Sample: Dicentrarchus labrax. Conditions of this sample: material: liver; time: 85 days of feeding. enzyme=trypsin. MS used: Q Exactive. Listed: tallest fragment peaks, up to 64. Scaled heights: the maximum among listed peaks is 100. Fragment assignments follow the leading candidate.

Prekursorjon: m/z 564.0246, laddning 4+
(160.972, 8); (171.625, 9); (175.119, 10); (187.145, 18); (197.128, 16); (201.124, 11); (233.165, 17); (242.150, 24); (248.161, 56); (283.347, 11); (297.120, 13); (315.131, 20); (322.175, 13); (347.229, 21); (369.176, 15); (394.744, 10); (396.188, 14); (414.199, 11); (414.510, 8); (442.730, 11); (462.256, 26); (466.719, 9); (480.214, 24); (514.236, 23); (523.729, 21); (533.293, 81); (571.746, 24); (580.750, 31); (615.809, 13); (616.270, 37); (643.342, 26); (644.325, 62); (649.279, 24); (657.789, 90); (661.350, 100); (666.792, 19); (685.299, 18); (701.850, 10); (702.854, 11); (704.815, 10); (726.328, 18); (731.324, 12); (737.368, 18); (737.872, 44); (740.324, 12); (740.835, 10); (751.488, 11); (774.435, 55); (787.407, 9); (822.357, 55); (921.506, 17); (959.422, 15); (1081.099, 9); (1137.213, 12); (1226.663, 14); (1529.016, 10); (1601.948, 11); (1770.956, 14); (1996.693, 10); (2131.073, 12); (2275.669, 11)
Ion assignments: 248.161 = y2+ +TK; 347.229 = y3+ +V; 462.256 = y4+ +D; 533.293 = y5+ +A; 661.350 = y6+ +Q; 774.435 = y7+ +I; 921.506 = y8+ +F; 514.236 = b4+; 685.299 = b6+ +NG; 822.357 = b7+ +H; 959.422 = b8+ +H; 480.214 = b8++; 523.729 = b9++ +S; 580.750 = b10++ +N; 616.270 = b11++ +A; 666.792 = b12++ +T; 740.324 = b13++ +F; 643.342 = y6-H2O+; 644.325 = y6-NH3+; 322.175 = y6-H2O++; 571.746 = b10-H2O++; 657.789 = b12-H2O++; 731.324 = b13-H2O++; 201.124 = internal-VT; 242.150 = internal-IQ; 315.131 = internal-QAD; 414.199 = internal-QADV
First choice: NRQDNGHHSNATFIQADVTK
P(correct): 99%
Could also be: none in contention
Modifications: none | Formula: C93H145N33O33 | Backbone bonds with an ion: 14 of 19 | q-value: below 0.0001 | Protein's organism: Dicentrarchus labrax | Precursor neutral mass: 2252.069 Da | Order not fixed by the main ion series: N1-D4, N5-G6, T19-K20